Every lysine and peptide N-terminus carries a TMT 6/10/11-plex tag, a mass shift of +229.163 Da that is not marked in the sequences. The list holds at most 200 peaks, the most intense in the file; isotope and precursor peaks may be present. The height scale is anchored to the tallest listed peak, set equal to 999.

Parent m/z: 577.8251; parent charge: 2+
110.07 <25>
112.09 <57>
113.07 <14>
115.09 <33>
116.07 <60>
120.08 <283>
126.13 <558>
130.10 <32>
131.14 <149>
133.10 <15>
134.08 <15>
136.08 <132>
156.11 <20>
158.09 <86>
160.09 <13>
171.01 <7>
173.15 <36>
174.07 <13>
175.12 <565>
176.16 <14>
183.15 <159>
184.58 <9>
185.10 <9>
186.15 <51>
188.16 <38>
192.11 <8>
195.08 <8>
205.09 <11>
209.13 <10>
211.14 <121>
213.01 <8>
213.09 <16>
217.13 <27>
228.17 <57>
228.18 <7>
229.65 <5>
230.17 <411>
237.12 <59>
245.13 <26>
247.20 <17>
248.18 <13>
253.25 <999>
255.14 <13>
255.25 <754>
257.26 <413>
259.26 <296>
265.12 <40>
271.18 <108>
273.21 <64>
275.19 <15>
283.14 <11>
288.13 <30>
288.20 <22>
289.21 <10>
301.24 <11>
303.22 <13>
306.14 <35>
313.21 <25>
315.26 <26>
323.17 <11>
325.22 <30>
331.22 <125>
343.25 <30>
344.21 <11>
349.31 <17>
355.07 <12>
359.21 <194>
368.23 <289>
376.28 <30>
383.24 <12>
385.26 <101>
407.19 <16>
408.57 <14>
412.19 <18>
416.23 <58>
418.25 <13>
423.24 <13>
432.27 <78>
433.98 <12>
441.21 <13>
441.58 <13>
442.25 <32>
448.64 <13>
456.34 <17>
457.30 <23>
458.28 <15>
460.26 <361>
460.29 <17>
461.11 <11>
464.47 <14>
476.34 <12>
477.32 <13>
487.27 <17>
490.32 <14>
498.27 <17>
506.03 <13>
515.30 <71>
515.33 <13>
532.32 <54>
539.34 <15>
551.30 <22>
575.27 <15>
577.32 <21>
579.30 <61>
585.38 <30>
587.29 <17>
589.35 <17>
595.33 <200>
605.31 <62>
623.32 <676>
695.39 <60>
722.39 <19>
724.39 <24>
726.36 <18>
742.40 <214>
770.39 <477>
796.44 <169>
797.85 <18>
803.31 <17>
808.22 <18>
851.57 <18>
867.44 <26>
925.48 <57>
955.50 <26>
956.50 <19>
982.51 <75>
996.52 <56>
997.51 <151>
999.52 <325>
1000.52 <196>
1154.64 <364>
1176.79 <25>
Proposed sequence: ETYFPLR (confidence 99%)
Mods: only the fixed ones
Molecular formula: C52[13C]4H84N11[15N]O14
Monoisotopic mass: 1153.6334 Da
Explained intensity: 56%
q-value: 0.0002
Protein: 60S ribosomal protein L35 (KIW84_066393, A0A9D4WFN0)
Order taken from the database: none
Fragment ions:
- 623.32: b3
- 175.12: y1
- 126.13: reporter
- 770.39: b4
- 230.17: intact tag
- 1154.64: prec
- 460.26: b2
- 368.23: y3-NH3
- 120.08: immonium F
- 742.40: a4
- 595.33: a3
- 359.21: b1
- 796.44: y6
- 183.15: int. PL-CO
- 131.14: reporter
- 136.08: immonium Y
- 331.22: a1
- 211.14: int. PL
- 271.18: y2-NH3
- 385.26: y3
- 158.09: y1-NH3
- 432.27: a2
- 515.30: y4-NH3
- 605.31: b3-H2O
- 695.39: y5
- 237.12: int. TY-CO
- 112.09: immonium R-NH3
- 532.32: y4
- 265.12: int. TY
- 442.25: b2-H2O
- 217.13: int. FP-CO
- 867.44: b5
- 245.13: int. FP
- 288.20: y2
- 412.19: int. TYF

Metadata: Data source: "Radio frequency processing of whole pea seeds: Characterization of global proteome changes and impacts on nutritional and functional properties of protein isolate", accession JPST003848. The specimen is from Lathyrus oleraceus subsp. oleraceus. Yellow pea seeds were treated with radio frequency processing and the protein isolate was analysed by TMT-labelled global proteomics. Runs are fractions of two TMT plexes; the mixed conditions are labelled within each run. Recorded for this sample: material: seed protein isolate. Cleaved with trypsin. Tandem mass spectra were obtained on Q Exactive.